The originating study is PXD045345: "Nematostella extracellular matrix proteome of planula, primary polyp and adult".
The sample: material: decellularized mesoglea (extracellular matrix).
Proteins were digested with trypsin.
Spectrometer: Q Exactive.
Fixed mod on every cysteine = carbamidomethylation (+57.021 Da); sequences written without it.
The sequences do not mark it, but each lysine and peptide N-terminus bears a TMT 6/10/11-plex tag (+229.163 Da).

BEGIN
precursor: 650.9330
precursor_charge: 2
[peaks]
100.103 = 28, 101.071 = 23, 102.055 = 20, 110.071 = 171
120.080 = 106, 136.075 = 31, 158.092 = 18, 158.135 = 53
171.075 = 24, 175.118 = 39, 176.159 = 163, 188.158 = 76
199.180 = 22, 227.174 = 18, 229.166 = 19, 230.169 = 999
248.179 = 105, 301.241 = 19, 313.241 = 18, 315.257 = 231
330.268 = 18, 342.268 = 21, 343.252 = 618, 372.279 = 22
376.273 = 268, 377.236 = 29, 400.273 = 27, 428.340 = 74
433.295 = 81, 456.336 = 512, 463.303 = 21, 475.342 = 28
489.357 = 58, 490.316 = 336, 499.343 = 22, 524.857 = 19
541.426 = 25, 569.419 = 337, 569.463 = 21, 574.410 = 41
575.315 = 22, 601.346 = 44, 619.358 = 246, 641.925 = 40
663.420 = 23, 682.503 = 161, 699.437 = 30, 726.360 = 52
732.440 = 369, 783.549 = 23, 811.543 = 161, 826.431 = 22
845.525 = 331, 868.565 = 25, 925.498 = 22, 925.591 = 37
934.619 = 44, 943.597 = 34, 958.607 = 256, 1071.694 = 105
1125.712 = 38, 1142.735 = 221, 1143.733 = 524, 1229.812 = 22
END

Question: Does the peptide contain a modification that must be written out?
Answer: No modification to report.

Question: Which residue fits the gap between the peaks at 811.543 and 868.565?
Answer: Observed difference: 57.022. Matching residue: glycine (G). Residue mass: 57.021.

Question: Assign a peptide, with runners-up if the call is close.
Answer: LIILEGGK, 0.99

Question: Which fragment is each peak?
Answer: 230.169 [tag ion]; 343.252 [b1+]; 456.336 [b2+]; 732.440 [y5+]; 569.419 [b3+]; 490.316 [y3+]; 845.525 [y6+]; 376.273 [y1+]; 958.607 [y7+]; 619.358 [y4+]; 315.257 [a1+]; 811.543 [b5+]; 682.503 [b4+]; 433.295 [y2+]; 428.340 [a2+]; 601.346 [y4-H2O+]; 641.925 [precursor-H2O++]; 925.591 [b7+]; 541.426 [a3+]; 868.565 [b6+]; 783.549 [a5+]; 199.180 [II-CO internal]; 102.055 [immonium E]; 227.174 [II internal]

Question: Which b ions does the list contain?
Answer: b1, b2, b3, b4, b5, b6 and b7.

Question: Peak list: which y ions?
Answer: y1, y2, y3, y4, y5, y6 and y7.

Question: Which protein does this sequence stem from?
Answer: Gelsolin-like domain-containing protein (NEMVEDRAFT_v1g113215, A7SCC4), residues 490 to 497.